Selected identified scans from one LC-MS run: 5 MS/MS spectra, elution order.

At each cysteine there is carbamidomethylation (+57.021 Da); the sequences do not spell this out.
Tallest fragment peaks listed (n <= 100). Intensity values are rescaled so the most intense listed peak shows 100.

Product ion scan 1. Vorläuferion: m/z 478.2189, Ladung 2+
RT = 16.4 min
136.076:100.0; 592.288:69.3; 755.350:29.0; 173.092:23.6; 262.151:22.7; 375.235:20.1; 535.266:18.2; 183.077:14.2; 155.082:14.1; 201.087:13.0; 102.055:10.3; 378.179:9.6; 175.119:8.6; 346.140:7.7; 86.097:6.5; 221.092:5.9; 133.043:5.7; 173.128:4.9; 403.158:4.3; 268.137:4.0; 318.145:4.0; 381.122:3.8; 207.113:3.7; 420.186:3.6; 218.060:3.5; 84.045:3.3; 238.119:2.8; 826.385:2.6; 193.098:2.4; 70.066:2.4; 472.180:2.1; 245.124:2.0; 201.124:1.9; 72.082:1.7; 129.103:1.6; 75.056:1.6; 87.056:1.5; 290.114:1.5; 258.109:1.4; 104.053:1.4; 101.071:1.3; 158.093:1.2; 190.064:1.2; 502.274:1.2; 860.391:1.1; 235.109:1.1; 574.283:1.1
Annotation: y1+ 175.12 | y2+ 262.15 | y3+ 375.24 | y4+ 535.27 | y4++ 268.14 | y5+ 592.29 | y6+ 755.35 | y6++ 378.18 | y7+ 826.39 | b2+ 201.09 | y1-NH3+ 158.09 | y2-NH3+ 245.12 | y5-H2O+ 574.28 | b2-H2O+ 183.08 | b3-H2O+ 346.14 | b4-H2O+ 403.16 | a1+ 102.06 | a2+ 173.09 | internal IS-CO 173.13 | internal GC-CO 190.06 | internal YG-CO 193.10 | internal IS 201.12 | internal AY-CO 207.11 | internal GC 218.06 | internal YG 221.09 | internal AY 235.11 | internal YGC 381.12 | E-H2O immonium 84.05 | L/I immonium 86.10 | C(cam) immonium 133.04 | Y immonium 136.08
Best match: EAYGCISR (high, 99%)
Precursor mass error: +0.3 ppm; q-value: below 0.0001

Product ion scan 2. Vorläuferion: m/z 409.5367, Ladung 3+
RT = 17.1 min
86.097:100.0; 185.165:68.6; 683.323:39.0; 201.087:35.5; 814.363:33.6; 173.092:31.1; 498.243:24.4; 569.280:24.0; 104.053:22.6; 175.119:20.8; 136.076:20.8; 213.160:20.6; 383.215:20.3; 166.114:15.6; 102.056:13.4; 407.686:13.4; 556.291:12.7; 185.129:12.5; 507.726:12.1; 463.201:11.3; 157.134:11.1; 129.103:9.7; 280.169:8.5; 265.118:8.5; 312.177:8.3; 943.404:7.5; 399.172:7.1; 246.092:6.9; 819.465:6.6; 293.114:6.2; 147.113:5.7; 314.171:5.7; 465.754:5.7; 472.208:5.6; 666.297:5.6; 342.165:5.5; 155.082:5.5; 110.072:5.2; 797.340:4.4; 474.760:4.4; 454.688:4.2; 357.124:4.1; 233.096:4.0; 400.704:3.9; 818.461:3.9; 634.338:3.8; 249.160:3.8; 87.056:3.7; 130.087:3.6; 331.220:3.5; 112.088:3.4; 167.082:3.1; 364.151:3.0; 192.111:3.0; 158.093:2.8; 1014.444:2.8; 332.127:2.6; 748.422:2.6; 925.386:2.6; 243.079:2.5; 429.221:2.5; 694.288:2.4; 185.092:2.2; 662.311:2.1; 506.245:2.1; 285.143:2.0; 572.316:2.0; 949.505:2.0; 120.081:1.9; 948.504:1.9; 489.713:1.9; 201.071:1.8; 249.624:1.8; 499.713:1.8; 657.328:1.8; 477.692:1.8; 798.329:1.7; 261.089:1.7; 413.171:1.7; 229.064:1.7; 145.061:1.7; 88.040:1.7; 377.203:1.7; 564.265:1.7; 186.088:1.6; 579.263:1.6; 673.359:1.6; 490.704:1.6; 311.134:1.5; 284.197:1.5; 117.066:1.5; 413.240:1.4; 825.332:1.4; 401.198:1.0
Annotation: y1+ 175.12 | y2+ 312.18 | y3+ 383.22 | y3++ 192.11 | y4+ 498.24 | y4++ 249.62 | y5+ 569.28 | y5++ 285.14 | y6+ 683.32 | y6++ 342.17 | y7+ 814.36 | y7++ 407.69 | y8+ 943.40 | y8++ 472.21 | y9+ 1014.44 | y9++ 507.73 | y10++ 564.27 | b2+ 213.16 | b3+ 284.20 | b4+ 413.24 | y1-NH3+ 158.09 | y6-NH3+ 666.30 | y7-NH3+ 797.34 | y7-NH3++ 399.17 | y8-H2O++ 463.20 | a2+ 185.17 | internal LA-CO 157.13 | internal AE-CO 173.09 | internal LA 185.13 | internal NA 186.09 | internal AE 201.09 | internal EM-CO 233.10 | internal EM-H2O 243.08 | internal MN 246.09 | internal EM 261.09 | internal LAE 314.17 | internal AEM 332.13 | L/I immonium 86.10 | N immonium 87.06 | D immonium 88.04 | E immonium 102.06 | M immonium 104.05 | H immonium 110.07 | R-NH3 immonium 112.09
Best match: VLAEMNADAHR (high, 99%)
Precursor mass error: +0.7 ppm; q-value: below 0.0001
Probable second peptide in the scan: IYEAIKETEK, charge 3, m/z 408.56; its peaks: y1+ 147.11 | y3+ 377.20 | y4+ 506.25 | y5+ 634.34 | y7+ 818.46 | b8+ 948.50

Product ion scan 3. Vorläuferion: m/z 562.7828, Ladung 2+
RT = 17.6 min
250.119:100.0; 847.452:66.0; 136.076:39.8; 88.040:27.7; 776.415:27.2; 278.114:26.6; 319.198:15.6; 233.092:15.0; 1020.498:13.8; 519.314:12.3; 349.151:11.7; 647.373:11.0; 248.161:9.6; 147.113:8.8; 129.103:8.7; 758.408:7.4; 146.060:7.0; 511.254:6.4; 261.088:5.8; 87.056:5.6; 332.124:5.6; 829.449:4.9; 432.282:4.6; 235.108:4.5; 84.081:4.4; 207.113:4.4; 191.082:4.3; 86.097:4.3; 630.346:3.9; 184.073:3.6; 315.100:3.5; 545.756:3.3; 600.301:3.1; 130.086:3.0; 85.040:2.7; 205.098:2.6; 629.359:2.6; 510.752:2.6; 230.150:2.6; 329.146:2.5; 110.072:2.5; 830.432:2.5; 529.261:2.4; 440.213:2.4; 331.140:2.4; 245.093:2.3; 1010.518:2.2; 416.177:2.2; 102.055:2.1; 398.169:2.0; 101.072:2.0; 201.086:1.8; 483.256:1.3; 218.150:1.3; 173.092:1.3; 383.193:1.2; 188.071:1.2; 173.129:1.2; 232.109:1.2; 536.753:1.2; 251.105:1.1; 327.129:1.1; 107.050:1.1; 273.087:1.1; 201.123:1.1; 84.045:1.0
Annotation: y1+ 147.11 | y2+ 248.16 | y3+ 319.20 | y4+ 432.28 | y5+ 519.31 | y6+ 647.37 | y7+ 776.42 | y8+ 847.45 | y9+ 1010.52 | b2+ 278.11 | b3+ 349.15 | y1-H2O+ 129.10 | y1-NH3+ 130.09 | y2-H2O+ 230.15 | y6-H2O+ 629.36 | y6-NH3+ 630.35 | y7-H2O+ 758.41 | y8-H2O+ 829.45 | y8-NH3+ 830.43 | b2-NH3+ 261.09 | b3-H2O+ 331.14 | b3-NH3+ 332.12 | a1+ 87.06 | a2+ 250.12 | internal AT 173.09 | internal SL-CO 173.13 | internal AE 201.09 | internal SL 201.12 | internal YA-CO 207.11 | internal YA 235.11 | internal AEQ 329.15 | internal AEQS 416.18 | E-H2O immonium 84.05 | K-NH3 immonium 84.08 | L/I immonium 86.10 | Q immonium 101.07 | E immonium 102.06 | Y immonium 136.08
Best match: NYAEQSLATK (high, 99%)
Precursor mass error: +0.1 ppm; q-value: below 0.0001

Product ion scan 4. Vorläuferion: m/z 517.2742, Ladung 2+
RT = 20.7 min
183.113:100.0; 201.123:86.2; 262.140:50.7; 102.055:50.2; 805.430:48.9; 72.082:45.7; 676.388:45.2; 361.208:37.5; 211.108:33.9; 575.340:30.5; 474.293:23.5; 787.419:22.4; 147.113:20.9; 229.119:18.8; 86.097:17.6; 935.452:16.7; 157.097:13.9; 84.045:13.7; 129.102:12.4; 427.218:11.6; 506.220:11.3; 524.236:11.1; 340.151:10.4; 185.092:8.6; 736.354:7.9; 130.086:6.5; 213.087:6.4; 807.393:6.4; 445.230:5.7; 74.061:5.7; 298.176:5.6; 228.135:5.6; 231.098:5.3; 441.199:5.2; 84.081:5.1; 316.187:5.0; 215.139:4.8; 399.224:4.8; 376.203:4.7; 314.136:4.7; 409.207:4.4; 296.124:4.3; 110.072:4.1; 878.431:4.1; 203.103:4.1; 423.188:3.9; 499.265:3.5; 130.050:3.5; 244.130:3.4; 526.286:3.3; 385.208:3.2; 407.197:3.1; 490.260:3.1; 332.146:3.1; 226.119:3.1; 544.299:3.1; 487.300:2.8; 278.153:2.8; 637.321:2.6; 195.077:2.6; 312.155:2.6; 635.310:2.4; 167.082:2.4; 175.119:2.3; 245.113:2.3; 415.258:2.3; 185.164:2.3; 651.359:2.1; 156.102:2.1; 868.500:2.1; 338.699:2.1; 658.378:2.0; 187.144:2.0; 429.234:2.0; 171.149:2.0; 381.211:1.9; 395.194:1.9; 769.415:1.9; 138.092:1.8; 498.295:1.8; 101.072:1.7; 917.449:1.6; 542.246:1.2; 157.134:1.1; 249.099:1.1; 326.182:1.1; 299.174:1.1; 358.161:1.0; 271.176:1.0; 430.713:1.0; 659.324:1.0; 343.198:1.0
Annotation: y1+ 147.11 | y2+ 262.14 | y3+ 361.21 | y4+ 474.29 | y5+ 575.34 | y6+ 676.39 | y6++ 338.70 | y7+ 805.43 | b2+ 229.12 | b3+ 358.16 | y1-H2O+ 129.10 | y1-NH3+ 130.09 | y2-H2O+ 244.13 | y2-NH3+ 245.11 | y3-H2O+ 343.20 | y6-H2O+ 658.38 | y7-H2O+ 787.42 | b2-H2O+ 211.11 | b3-H2O+ 340.15 | b4-H2O+ 441.20 | b5-H2O+ 542.25 | a1+ 102.06 | a2+ 201.12 | internal TT-H2O 185.09 | internal TL-CO 187.14 | internal TT 203.10 | internal ET-H2O 213.09 | internal TL 215.14 | internal ET 231.10 | internal TTL-H2O 298.18 | internal ETT-H2O 314.14 | internal TTL 316.19 | internal ETT 332.15 | internal TTLV 415.26 | internal TLVD 429.23 | internal ETTL 445.23 | V immonium 72.08 | T immonium 74.06 | E-H2O immonium 84.05 | K-NH3 immonium 84.08 | L/I immonium 86.10
Best match: EVETTLVDK (high, 99%)
Precursor mass error: -0.1 ppm; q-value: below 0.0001
Probable second peptide in the scan: VGAATEVEMK, charge 2, m/z 517.76; its peaks: b2+ 157.10 | b3+ 228.14 | y2+ 278.15 | b4+ 299.17 | y3+ 407.20 | y5+ 635.31 | y6+ 736.35 | y7+ 807.39 | y8+ 878.43 | y9+ 935.45

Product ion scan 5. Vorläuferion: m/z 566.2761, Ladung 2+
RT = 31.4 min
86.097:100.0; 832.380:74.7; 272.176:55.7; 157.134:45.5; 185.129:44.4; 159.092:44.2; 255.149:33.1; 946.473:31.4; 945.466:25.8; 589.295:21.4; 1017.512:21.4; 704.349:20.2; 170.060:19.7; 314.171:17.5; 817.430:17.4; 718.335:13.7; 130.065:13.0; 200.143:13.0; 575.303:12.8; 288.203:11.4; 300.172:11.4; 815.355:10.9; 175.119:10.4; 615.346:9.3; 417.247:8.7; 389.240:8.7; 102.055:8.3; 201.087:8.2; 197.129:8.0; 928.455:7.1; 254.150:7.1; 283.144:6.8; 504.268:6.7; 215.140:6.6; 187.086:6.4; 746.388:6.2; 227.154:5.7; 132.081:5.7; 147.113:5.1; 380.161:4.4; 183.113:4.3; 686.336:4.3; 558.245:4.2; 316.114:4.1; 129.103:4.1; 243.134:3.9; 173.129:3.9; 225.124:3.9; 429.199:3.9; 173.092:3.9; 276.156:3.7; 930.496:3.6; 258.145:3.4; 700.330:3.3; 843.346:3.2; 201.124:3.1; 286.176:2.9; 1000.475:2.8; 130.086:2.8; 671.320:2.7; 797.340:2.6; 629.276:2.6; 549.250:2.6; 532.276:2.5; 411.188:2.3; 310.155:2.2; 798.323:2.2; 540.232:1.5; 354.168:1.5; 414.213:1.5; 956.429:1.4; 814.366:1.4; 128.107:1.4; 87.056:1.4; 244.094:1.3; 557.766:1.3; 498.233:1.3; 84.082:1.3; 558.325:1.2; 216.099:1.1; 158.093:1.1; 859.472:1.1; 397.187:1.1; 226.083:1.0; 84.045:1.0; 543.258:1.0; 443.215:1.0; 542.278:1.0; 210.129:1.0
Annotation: y1+ 175.12 | y2+ 288.20 | y3+ 417.25 | y4+ 532.28 | y5+ 589.30 | y6+ 718.34 | y7+ 832.38 | y8+ 945.47 | b2+ 300.17 | b3+ 414.21 | b4+ 543.26 | y1-NH3+ 158.09 | y6-H2O+ 700.33 | y7-H2O+ 814.37 | y7-NH3+ 815.36 | b3-NH3+ 397.19 | a2+ 272.18 | p-NH3++ 557.77 | internal EL-CO 215.14 | internal NE-CO 216.10 | internal EL-H2O 225.12 | internal NE-H2O 226.08 | internal EL 243.13 | internal NE 244.09 | E-H2O immonium 84.05 | L/I immonium 86.10 | N immonium 87.06 | E immonium 102.06 | W immonium 159.09
Best match: WLNEGDELR (high, 99%)
Precursor mass error: +1.8 ppm; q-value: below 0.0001
Probable second peptide in the scan: IAEIEADLEK, charge 2, m/z 565.80; its peaks: y1+ 147.11 | b2+ 185.13 | y2+ 276.16 | b3+ 314.17 | y3+ 389.24 | y4+ 504.27 | y5+ 575.30 | y6+ 704.35 | y7+ 817.43 | y8+ 946.47 | y9+ 1017.51

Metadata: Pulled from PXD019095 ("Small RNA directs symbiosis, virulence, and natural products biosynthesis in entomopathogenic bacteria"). Derived from Photorhabdus laumondii. The enzyme used for digestion was trypsin. MS/MS acquired on Q Exactive.